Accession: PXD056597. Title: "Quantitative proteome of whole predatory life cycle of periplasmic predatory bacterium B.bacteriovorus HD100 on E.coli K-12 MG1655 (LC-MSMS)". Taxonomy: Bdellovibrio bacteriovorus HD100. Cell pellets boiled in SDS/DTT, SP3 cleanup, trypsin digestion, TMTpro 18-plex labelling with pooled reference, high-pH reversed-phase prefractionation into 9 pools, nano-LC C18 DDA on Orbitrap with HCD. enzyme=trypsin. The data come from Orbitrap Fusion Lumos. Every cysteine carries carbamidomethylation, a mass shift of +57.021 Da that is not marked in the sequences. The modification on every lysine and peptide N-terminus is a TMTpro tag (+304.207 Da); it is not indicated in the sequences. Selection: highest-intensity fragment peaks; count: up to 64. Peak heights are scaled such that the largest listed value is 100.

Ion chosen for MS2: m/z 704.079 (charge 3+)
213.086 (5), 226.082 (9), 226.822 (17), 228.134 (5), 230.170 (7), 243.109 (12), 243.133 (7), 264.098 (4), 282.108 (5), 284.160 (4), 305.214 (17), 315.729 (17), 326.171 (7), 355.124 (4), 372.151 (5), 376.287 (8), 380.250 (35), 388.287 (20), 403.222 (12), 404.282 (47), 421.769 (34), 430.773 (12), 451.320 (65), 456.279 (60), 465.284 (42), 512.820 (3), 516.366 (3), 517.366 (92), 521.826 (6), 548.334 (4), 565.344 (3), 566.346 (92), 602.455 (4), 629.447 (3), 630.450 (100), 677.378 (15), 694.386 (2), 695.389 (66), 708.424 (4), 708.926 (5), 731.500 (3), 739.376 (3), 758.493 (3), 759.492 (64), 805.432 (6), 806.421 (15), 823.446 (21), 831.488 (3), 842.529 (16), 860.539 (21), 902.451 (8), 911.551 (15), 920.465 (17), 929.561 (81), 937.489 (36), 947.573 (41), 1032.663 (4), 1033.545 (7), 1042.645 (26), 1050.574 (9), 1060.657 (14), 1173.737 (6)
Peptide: VIIETSLLNQEDK (0.99)
Modifications: only the fixed ones; Formula: C81[13C]14H162N18[15N]4O30; Source protein: Deoxyribose-phosphate aldolase (deoC, Q6MGR8); Taxon: Bdellovibrio bacteriovorus; Order not fixed by the main ion series: none
Annotation: 630.450 [b3]; 566.346 [y2]; 517.366 [b2]; 929.561 [b6-H2O]; 695.389 [y3]; 451.320 [y1]; 759.492 [b4]; 404.282 [b1]; 947.573 [b6]; 937.489 [y5]; 1042.645 [b7-H2O]; 860.539 [b5]; 823.446 [y4]; 305.214 [tag ion]; 920.465 [y5-NH3]; 842.529 [b5-H2O]; 677.378 [y3-H2O]; 806.421 [y4-NH3]; 1060.657 [b7]; 243.109 [int NQ]; 403.222 [y4-H2O++]; 1050.574 [y6]; 376.287 [a1]; 1033.545 [y6-NH3]; 243.133 [int IE]; 805.432 [y4-H2O]; 1173.737 [b8]; 372.151 [int NQE]; 228.134 [int LN]; 1032.663 [a7]; 602.455 [a3]; 548.334 [y2-H2O]; 731.500 [a4]